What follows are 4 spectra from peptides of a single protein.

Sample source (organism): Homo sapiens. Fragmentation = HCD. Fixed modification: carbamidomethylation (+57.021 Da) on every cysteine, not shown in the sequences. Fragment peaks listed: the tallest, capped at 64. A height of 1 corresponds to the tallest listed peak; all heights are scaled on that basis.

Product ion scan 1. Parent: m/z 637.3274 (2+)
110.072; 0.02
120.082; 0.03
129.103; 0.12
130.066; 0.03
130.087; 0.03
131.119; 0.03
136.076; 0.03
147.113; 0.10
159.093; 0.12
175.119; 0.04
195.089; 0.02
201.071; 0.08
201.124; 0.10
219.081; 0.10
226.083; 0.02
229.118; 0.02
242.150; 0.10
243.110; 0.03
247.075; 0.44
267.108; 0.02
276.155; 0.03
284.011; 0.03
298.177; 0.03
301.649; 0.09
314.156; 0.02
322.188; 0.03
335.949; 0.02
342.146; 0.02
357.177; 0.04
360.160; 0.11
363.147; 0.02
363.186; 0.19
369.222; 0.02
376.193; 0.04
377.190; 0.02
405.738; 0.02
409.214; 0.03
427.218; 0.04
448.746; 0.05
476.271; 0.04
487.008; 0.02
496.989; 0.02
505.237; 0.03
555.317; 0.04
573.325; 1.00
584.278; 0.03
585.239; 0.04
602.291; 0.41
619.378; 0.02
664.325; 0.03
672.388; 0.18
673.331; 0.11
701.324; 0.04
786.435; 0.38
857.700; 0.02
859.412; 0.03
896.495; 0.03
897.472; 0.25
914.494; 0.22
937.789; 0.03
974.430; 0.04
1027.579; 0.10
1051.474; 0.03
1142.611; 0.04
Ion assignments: y1-18 = 129.103, y1-17 = 130.087, y1 = 147.113, int LS = 201.124, a2 = 219.081, int DI = 229.118, int IQ = 242.150, int QN = 243.110, b2 = 247.075, y2 = 276.155, int PLS = 298.177, b3-18 = 342.146, int DIQ = 357.177, b3 = 360.160, y3 = 363.186, int PLSE = 427.218, y8-18(2+) = 448.746, y4 = 476.271, y5-18 = 555.317, y5 = 573.325, b5-17 = 585.239, y6 = 672.388, a6 = 673.331, b6 = 701.324, y7 = 786.435, y8-17 = 897.472, y8 = 914.494, y9 = 1027.579, y10 = 1142.611
Suggested sequence: MDIQNVPLSEK, 99%

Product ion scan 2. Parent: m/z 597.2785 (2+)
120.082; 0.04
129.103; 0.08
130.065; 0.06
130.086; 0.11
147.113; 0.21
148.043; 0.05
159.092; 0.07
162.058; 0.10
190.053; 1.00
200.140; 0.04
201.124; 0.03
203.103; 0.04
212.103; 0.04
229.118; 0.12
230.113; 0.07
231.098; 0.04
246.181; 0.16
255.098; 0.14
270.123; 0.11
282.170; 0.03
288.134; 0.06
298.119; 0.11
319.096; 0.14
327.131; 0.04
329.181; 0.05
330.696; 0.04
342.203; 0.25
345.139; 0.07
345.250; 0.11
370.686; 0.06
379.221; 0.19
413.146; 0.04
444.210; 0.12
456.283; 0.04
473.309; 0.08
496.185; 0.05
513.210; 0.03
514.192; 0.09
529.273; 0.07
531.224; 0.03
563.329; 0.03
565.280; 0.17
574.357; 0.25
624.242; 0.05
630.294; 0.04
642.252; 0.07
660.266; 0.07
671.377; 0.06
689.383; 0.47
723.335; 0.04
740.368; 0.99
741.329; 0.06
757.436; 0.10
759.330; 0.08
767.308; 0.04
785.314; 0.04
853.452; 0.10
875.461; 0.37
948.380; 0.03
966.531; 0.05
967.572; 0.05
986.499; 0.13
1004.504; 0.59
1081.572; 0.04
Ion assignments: y1-18 = 129.103, y1-17 = 130.086, y1 = 147.113, W immonium = 159.092, a1 = 162.058, b1 = 190.053, int TQ-18 = 212.103, int TQ = 230.113, y2 = 246.181, b2-64 = 255.098, b2 = 319.096, int DTQ-18 = 327.131, int TQV = 329.181, int DTQ = 345.139, y3 = 345.250, int DTQV = 444.210, y4-17 = 456.283, y4 = 473.309, int WDTQ = 531.224, prec-64(2+) = 565.280, y5 = 574.357, y6-18 = 671.377, y6 = 689.383, b6-64 = 785.314, y7 = 875.461, b7 = 948.380, y8-18 = 986.499, y8 = 1004.504
Suggested sequence: [Acetyl]-M[Oxidation]EWDTQVVK, 99%

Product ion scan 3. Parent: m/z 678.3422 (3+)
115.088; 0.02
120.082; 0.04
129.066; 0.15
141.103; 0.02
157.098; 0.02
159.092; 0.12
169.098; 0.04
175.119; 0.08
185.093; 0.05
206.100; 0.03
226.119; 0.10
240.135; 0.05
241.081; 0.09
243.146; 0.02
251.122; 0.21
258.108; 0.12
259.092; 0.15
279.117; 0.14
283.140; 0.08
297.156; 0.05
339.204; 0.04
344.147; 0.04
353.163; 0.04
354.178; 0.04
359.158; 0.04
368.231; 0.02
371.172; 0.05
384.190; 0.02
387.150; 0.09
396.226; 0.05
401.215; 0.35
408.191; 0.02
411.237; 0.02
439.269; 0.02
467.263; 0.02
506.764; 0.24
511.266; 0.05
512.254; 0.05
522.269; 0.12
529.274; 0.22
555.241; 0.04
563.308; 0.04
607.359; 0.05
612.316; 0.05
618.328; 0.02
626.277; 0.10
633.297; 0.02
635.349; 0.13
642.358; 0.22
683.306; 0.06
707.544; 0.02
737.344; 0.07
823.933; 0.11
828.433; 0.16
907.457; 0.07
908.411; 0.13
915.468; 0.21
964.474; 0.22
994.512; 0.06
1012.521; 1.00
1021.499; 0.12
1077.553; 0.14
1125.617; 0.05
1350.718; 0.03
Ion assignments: b2 = 129.066, int PA-28 = 141.103, int PS-28 = 157.098, W immonium = 159.092, int PA = 169.098, y1 = 175.119, int PS = 185.093, int PQ = 226.119, int PAA = 240.135, int EE-18 = 241.081, b3 = 258.108, int EE = 259.092, int GPQ = 283.140, int PAAG = 297.156, int PQL = 339.204, int PSW-18 = 353.163, int AGPQ = 354.178, a4 = 359.158, int PSW = 371.172, y3-17 = 384.190, b4 = 387.150, int GPQL = 396.226, y3 = 401.215, y8(2+) = 506.764, y4-18 = 511.266, int PAAGPQ = 522.269, y4 = 529.274, b6 = 555.241, y9(2+) = 563.308, int PSWLQ = 612.316, y10-18(2+) = 618.328, b7 = 626.277, y5 = 642.358, b8 = 683.306, y15(2+) = 823.933, y6 = 828.433, b10 = 908.411, y7 = 915.468, y8-18 = 994.512, y8 = 1012.521, b11 = 1021.499, y11 = 1350.718
Suggested sequence: GAEEPAAGPQLPSWLQPER, 99%

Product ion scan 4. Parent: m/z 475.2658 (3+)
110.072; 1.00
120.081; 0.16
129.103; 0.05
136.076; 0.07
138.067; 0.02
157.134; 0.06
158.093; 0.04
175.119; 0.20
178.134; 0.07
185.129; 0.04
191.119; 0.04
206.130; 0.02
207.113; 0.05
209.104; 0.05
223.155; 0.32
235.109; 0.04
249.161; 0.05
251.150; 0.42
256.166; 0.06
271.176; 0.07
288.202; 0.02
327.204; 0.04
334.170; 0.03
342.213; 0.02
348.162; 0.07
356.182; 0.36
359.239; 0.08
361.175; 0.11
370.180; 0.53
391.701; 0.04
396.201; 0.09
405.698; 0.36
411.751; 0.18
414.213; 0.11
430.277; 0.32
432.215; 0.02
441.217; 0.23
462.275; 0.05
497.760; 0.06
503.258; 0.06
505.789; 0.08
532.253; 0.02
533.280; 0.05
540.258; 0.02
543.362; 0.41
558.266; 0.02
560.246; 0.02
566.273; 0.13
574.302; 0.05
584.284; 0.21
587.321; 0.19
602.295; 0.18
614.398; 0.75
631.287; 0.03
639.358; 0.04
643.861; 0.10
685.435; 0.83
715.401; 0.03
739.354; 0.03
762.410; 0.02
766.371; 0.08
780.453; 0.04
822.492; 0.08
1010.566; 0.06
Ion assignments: H immonium = 110.072, Y immonium = 136.076, int AL-28 = 157.134, y1-17 = 158.093, y1 = 175.119, int AL = 185.129, int HA = 209.104, a2 = 223.155, b2 = 251.150, int AAL = 256.166, y2-17 = 271.176, y2 = 288.202, int AALA = 327.204, y3-17 = 342.213, y3 = 359.239, b6-18(2+) = 361.175, b6(2+) = 370.180, b3-18 = 396.201, b7(2+) = 405.698, y8(2+) = 411.751, b3 = 414.213, y4 = 430.277, b8-18(2+) = 432.215, b8(2+) = 441.217, y9(2+) = 462.275, b9(2+) = 497.760, y10(2+) = 505.789, b10(2+) = 533.280, y5 = 543.362, a5 = 574.302, b5-18 = 584.284, y11(2+) = 587.321, b5 = 602.295, y6 = 614.398, y12(2+) = 643.861, y7 = 685.435, b6 = 739.354, y8 = 822.492, y10 = 1010.566
Suggested sequence: HLYSTHAALAALR, 99%

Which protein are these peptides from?
Protein Mis18-beta (OIP5, O43482).

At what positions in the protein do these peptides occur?
MEWDTQVVK (37-45), GAEEPAAGPQLPSWLQPER (56-74), HLYSTHAALAALR (147-159), MDIQNVPLSEK (185-195).

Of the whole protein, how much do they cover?
52 of 229 residues covered (23%).